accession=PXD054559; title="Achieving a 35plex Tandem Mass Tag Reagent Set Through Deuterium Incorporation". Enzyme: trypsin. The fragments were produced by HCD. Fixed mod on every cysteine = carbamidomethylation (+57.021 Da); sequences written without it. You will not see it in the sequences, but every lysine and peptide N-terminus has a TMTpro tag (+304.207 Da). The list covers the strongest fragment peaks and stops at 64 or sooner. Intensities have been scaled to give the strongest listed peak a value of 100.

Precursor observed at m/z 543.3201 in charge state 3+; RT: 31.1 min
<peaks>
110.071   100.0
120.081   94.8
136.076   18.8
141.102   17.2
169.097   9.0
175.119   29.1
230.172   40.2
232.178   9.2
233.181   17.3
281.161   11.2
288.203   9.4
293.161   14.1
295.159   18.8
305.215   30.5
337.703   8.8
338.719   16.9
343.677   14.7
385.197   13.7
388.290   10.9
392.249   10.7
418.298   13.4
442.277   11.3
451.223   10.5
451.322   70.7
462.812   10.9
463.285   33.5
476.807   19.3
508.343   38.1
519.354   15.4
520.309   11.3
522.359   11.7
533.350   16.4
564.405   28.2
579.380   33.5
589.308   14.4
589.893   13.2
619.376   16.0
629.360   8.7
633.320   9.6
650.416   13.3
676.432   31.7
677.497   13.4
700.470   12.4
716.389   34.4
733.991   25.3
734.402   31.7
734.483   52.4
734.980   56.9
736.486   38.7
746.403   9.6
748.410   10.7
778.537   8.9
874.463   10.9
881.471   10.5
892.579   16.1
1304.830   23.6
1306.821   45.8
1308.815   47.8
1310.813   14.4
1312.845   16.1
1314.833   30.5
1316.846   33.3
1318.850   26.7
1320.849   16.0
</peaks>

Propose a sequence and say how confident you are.
SAPSSFAPAGK
Probability: 90%

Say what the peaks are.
{"451.322": "y(1)", "508.343": "y(2)", "579.380": "y(3)", "676.432": "y(4)", "338.719": "y(4)^2", "392.249": "b(1)", "463.285": "b(2)", "734.402": "b(5)", "881.471": "b(6)", "629.360": "b(4)-H2O", "716.389": "b(5)-H2O", "120.081": "Imm-F", "305.215": "cleaved tag"}

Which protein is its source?
Proline and serine-rich protein 2 (PROSER2, Q86WR7), residues 354 to 364.

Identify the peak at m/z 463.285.
The ion b(2) accounts for m/z 463.285: the first 2 residues (SA), charge 1+.

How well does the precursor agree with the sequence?
The expected m/z is 543.3148, making the error +9.7 ppm.

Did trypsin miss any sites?
No missed cleavages.